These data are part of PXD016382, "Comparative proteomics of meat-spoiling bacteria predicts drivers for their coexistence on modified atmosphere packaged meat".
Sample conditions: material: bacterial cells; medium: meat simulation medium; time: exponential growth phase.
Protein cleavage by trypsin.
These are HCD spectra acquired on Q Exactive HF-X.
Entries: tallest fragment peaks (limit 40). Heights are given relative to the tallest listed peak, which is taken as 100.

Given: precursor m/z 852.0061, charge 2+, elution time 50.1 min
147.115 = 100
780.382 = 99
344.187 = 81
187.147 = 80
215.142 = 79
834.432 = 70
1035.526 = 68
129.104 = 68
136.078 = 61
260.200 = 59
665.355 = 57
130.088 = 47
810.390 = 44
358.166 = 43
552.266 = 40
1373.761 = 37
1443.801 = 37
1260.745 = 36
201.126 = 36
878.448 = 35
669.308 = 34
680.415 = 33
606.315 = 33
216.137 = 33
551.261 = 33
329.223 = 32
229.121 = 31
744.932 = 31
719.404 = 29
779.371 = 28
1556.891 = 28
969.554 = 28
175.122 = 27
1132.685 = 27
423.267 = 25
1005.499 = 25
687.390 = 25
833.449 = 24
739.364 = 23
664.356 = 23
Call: TLEVQLERPITYIK
Match confidence: high
Mods: none | Formula: C78H131N19O23 | Precursor error: +18.3 ppm | Share of listed intensity explained: 51% | Residues whose order the peaks leave open: T1-L2, L6-R8, P9-T11
Peak identities:
129.104 → y1-H2O
130.088 → y1-NH3
136.078 → immonium Y
147.115 → y1
187.147 → a2
201.126 → EV-CO internal
215.142 → b2
229.121 → EV internal
260.200 → y2
344.187 → b3
423.267 → y3
680.415 → y11^2+
744.932 → y12^2+
969.554 → b8
1132.685 → y9
1260.745 → y10
1443.801 → b12
1556.891 → b13